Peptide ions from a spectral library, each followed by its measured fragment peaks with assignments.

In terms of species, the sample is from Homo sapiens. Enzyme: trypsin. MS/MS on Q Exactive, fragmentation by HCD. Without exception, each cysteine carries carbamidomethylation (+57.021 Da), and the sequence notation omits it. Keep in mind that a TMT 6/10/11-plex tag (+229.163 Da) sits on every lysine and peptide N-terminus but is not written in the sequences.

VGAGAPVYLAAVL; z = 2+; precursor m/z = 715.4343
136.076 [58] Y immonium
136.081 [1]
143.118 [3]
169.134 [5] internal PV-CO
185.129 [4] internal LA
197.129 [4] internal PV
230.170 [4] intact tag
249.160 [4] internal YL-CO
256.166 [2] internal LAA
277.155 [7] internal YL
293.181 [3]
301.244 [1] a1
329.238 [2] b1
341.708 [37]
348.192 [3] internal YLA
360.192 [5] internal PVY
377.245 [4]
391.242 [25]
457.297 [3] b3
458.776 [3]
472.774 [14]
514.317 [9] b4
529.316 [1]
557.360 [5] a5
584.352 [3]
585.307 [1]
585.356 [61] b5
682.408 [3] b6
753.483 [9] a7
780.475 [5]
781.477 [100] b7
916.545 [7] y9
943.538 [2]
944.540 [64] b8
1057.621 [3] b9
1128.659 [2] b10
Conf.: 99%